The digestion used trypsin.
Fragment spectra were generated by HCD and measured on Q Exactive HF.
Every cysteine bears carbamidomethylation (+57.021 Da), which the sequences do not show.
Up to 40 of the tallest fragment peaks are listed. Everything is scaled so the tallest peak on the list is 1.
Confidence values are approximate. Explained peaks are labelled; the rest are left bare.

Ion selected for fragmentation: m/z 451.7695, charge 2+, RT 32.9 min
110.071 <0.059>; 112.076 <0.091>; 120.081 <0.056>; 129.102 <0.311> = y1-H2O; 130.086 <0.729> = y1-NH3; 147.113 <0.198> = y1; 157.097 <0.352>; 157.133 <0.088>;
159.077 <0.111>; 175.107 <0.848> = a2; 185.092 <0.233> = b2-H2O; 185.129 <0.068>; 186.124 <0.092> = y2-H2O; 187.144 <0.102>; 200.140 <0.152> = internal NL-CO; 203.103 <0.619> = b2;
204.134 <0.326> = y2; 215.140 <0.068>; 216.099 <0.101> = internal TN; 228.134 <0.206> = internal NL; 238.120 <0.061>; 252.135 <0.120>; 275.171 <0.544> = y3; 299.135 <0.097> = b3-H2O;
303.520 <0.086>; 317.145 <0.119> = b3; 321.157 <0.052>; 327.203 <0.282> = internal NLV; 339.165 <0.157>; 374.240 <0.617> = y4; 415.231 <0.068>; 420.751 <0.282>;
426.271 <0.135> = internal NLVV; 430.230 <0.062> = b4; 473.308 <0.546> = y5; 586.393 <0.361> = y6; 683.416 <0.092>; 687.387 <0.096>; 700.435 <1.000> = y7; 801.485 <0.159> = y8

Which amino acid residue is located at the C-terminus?
Lysine, written K.

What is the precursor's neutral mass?
901.524 Da, the result of (m/z minus 1.00728) times 2.

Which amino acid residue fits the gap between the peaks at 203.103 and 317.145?
Here the gap is 114.042, a match for asparagine (N) with its residue mass of 114.043.

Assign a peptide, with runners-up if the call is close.
TTNLVVAGK (confident)

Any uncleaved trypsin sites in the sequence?
Missed sites: 0.

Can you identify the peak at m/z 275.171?
m/z 275.171 is y3: the last 3 residues (AGK), charge 1+.